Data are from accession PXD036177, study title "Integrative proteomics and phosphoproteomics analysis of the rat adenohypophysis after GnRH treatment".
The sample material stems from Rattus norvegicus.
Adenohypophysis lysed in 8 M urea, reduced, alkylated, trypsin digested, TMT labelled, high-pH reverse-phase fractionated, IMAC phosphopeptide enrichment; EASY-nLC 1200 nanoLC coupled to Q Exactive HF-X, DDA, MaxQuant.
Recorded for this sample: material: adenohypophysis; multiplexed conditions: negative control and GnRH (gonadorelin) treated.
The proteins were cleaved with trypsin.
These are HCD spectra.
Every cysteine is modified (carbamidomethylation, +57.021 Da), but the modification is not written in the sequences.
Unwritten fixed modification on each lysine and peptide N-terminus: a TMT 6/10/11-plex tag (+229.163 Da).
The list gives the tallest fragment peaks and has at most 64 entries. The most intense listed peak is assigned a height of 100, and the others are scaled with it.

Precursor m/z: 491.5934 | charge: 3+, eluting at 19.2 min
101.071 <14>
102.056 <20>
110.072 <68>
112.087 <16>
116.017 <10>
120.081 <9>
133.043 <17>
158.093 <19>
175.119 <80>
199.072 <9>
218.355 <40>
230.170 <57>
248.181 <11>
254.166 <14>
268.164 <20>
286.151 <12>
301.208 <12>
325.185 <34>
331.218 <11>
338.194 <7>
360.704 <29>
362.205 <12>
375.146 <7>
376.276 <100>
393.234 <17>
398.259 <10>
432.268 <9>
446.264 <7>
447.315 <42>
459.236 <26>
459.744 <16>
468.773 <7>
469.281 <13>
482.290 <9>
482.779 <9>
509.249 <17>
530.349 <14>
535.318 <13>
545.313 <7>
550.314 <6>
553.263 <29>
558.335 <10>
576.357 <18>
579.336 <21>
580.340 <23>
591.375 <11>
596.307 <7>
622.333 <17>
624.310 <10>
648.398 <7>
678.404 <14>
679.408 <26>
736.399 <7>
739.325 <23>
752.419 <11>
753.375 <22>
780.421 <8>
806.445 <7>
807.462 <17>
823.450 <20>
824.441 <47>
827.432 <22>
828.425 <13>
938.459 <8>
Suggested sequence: APHNAMLYGNR (0.99)
Modifications: only the fixed ones | Intensity explained: 34% | Bonds covered: 8 of 10 | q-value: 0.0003 | Protein: WD and tetratricopeptide repeats protein 1 (Wdtc1, A6ISW4) | Location: 391-401 | Species: Rattus norvegicus | Precursor neutral mass: 1471.758 Da | Order not shown by the fragments: Y8-N10
Peaks accounted for: 175.119 = y1, 509.249 = y4, 622.333 = y5, 753.375 = y6, 938.459 = y8, 301.208 = b1, 398.259 = b2, 535.318 = b3, 268.164 = b3++, 325.185 = b4++, 360.704 = b5++, 158.093 = y1-NH3, 110.072 = Imm-H, 112.087 = Imm-R-NH3, 230.170 = intact tag